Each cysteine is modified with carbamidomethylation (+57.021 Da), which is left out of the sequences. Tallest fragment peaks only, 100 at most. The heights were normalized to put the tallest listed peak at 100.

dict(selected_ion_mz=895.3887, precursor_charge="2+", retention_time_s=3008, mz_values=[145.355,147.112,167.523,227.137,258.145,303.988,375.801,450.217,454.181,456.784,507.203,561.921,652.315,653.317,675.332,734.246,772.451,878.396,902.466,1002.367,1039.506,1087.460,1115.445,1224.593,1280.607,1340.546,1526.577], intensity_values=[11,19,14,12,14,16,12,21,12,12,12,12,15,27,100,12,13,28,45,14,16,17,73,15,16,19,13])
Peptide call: YGCEGPSHGGLPGASSEK 90%
Modified residues: only the fixed ones
Molecular formula: C74H112N22O28S
Theoretical neutral mass: 1788.7737 Da
Precursor mass error: -6.1 ppm
Bonds covered: 7 of 17
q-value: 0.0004
Protein: Nuclear factor NF-kappa-B p100 subunit (NFKB2, Q00653)
Protein positions: 55-72
Organism: Homo sapiens
Precursor neutral mass: 1788.763 Da
Order taken from the database: Y1-E4, G5-S7, P12-A14, S15-E17
Assignments:
147.11: y(1)
450.22: y(4)
675.33: y(7)
902.47: y(10)
1039.51: y(11)
1280.61: y(14)
1002.37: b(10)
1115.45: b(11)
1340.55: b(14)
258.15: y(2)-H2O
1087.46: a(11)

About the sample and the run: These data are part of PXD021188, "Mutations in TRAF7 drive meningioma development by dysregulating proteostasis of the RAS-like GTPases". Organism of origin: Homo sapiens. The sample: material: primary meningeal cells; extract: tryptic digest, total proteome. Proteins were digested with trypsin. Run on Q Exactive HF.